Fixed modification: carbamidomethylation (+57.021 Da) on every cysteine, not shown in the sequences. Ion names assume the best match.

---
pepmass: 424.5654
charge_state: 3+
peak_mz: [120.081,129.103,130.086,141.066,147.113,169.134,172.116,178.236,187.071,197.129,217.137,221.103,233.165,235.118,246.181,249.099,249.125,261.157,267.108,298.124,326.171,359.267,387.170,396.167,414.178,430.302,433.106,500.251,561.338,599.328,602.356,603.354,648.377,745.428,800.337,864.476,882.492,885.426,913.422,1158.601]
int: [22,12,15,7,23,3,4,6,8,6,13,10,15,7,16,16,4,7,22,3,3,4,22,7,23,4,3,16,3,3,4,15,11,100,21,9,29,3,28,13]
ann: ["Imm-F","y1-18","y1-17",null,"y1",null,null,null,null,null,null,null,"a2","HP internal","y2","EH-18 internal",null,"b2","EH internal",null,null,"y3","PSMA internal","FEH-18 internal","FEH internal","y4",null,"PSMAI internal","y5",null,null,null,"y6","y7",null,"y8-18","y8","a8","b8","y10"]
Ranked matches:
1. LFEHPSMAIVK [firm]
Error: -0.0 ppm | Share of listed intensity explained: 79% | Observed mass: 1270.674 Da | Stretches of unproven order: none

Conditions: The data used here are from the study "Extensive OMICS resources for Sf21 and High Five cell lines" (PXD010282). Species in the dataset: Spodoptera frugiperda and Trichoplusia ni. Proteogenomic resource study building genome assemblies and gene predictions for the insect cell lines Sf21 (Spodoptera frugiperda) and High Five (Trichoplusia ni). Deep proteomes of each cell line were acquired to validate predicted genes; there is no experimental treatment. Sample conditions: strain: High Five; material: cells; extract: tryptic peptides, high pH reversed-phase prefractionated; method: MaxQuant Andromeda peak list, HCD FTMS. The proteins underwent trypsin digestion. Fragment peaks have been charge-reduced to 1+ wherever their charge could be determined.